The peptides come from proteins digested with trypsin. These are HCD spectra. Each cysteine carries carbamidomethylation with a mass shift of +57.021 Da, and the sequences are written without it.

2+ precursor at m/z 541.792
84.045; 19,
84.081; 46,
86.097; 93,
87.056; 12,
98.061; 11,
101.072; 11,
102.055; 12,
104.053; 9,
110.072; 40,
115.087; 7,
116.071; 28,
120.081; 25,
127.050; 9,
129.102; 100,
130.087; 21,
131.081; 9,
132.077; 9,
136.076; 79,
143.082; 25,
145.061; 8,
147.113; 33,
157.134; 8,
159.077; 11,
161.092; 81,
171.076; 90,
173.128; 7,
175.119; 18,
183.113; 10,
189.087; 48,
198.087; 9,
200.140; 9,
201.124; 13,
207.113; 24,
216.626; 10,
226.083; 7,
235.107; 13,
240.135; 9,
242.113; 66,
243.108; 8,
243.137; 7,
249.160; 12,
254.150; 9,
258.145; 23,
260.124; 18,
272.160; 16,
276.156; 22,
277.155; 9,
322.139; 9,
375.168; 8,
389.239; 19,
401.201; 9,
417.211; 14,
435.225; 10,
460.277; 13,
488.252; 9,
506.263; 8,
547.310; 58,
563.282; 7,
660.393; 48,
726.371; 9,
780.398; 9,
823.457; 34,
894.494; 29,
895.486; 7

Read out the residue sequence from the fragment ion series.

Neutral mass 1081.569 Da (precursor m/z 541.792, 2+).

The y-ion series, read from the C-terminus, with a start of 19.018 (water plus a proton):
y1 147.113: +128.095 = K
y2 276.156: +129.043 = E
y3 389.239: +113.083 = L/I
y4 460.277: +71.038 = A
y5 547.310: +87.033 = S
y6 660.393: +113.083 = L/I
y7 823.457: +163.064 = Y
y8 894.494: +71.037 = A
Interval from the last y ion to the full peptide (MH+): 188.08 = a gap consistent with S + T

Reading from the N-terminal end, the b series starts at a proton (1.007):
b2 189.087: +188.080 = a gap consistent with G + M, or S + T
b3 260.124: +71.037 = A

Putting the steps together: [188.080]AYLSALEK. This is not a full sequence. Any L could be I.

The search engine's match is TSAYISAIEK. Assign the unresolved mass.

188.080 = TS (calculated 188.080)
Peptide mass: 1081.566 Da (calculated).

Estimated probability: 0.99
Peak annotations: 147.11 is y1+ +K, 276.16 is y2+ +E, 389.24 is y3+ +I, 460.28 is y4+ +A, 547.31 is y5+ +S, 660.39 is y6+ +I, 823.46 is y7+ +Y, 894.49 is y8+ +A, 189.09 is b2+ +TS, 260.12 is b3+ +A, 129.10 is y1-H2O+, 130.09 is y1-NH3+, 258.15 is y2-H2O+, 171.08 is b2-H2O+, 242.11 is b3-H2O+, 161.09 is a2+, 131.08 is internal SA-CO, 159.08 is internal SA, 173.13 is internal IS-CO, 183.11 is internal IS-H2O, 201.12 is internal IS, 207.11 is internal AY-CO, 235.11 is internal AY, 249.16 is internal YI-CO, 254.15 is internal ISA-H2O, 272.16 is internal ISA, 277.16 is internal YI, 322.14 is internal SAY, 401.20 is internal SAIE, 435.23 is internal SAYI, 84.05 is immonium E-H2O, 84.08 is immonium K-NH3, 86.10 is immonium L/I, 102.06 is immonium E, 136.08 is immonium Y